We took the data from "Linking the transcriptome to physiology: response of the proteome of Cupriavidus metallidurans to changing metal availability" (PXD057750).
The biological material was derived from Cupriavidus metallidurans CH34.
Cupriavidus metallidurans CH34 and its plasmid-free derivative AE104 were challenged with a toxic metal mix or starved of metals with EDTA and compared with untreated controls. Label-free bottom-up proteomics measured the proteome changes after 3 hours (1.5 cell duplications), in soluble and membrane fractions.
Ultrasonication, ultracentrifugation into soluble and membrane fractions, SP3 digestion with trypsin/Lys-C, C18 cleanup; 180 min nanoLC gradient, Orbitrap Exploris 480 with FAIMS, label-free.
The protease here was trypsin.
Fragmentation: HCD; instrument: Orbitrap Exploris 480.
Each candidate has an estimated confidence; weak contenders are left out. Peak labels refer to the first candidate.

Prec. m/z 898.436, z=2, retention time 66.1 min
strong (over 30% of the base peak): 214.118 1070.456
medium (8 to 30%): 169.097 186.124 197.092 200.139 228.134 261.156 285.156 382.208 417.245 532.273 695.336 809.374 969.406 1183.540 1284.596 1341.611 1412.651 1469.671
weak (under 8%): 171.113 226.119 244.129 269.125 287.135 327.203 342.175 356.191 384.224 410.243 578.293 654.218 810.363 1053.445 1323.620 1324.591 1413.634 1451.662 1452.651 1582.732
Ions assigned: y(2)+ 261.16, y(4)+ 417.25, y(5)+ 532.27, y(6)+ 695.34, y(7)+ 809.37, y(8)+ 969.41, y(9)+ 1070.46, y(10)+ 1183.54, y(11)+ 1284.60, y(12)+ 1341.61, y(13)+ 1412.65, y(14)+ 1469.67, b(2)+ 214.12, b(3)+ 327.20, b(4)+ 384.22, y(2)-NH3+ 244.13, y(12)-NH3+ 1324.59, y(14)-H2O+ 1451.66, y(14)-NH3+ 1452.65, b(2)-NH3+ 197.09, a(2)+ 186.12, int(IG) 171.11, int(NI-CO) 200.14, int(NI) 228.13, int(NIG) 285.16, int(GAGT) 287.14, int(NIGA) 356.19
ID: VNIGAGTITC(+57.02)NYDGVNK
Certainty: 0.99
Next best: none
Modifications: carbamidomethylation on C10; Molecular formula: C75H122N22O27S; Theoretical neutral mass: 1794.8570 Da; Share of listed intensity explained: 86%; Cleavages seen: 13 of 16; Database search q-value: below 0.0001; From protein: Bifunctional protein GlmU (glmU, Q1LS04); Residues: 372-388; Taxon: Cupriavidus metallidurans; Measured neutral mass: 1794.857 Da; Order not fixed by the main ion series: V1-N2, G14-V15, N16-K17